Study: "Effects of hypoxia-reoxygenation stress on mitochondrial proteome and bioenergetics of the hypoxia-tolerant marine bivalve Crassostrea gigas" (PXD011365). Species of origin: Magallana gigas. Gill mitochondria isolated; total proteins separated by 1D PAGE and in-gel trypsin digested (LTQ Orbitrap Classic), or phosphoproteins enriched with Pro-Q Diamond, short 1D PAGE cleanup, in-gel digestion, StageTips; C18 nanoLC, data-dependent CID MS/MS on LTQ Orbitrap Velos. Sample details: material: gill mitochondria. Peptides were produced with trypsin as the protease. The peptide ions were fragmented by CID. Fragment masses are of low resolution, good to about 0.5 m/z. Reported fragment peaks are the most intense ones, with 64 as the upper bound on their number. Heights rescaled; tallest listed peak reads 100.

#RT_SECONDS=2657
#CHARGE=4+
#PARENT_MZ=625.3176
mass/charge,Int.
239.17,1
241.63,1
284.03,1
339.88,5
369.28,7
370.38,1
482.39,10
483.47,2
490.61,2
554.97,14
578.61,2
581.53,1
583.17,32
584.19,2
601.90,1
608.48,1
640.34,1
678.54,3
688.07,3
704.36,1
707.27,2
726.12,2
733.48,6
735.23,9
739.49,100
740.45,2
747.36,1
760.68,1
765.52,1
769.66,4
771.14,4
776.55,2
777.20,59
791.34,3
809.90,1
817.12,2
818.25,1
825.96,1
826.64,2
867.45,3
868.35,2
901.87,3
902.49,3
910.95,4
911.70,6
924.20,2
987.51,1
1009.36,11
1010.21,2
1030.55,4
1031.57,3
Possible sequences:
- AVLPGHEYYPGKEEYSPVIGHR, 99%
Mods: none | Molecular formula: C115H168N30O33 | Monoisotopic mass: 2497.2390 Da | Mass error: +0.9 ppm | Share of listed intensity explained: 64% | Bond coverage: 5 of 21 | Precursor neutral mass: 2497.241 Da
Peak annotations: 369.28 y3 | 482.39 y4 | 678.54 y6 | 339.88 y6^2 | 735.23 y13^2 | 739.49 y19^3 | 1030.55 b9 | 910.95 b16^2 | 1009.36 b18^2 | 777.20 y20^3 or b14-H2O^2 | 370.38 y3 iso1 | 483.47 y4 iso1 | 1031.57 b9 iso1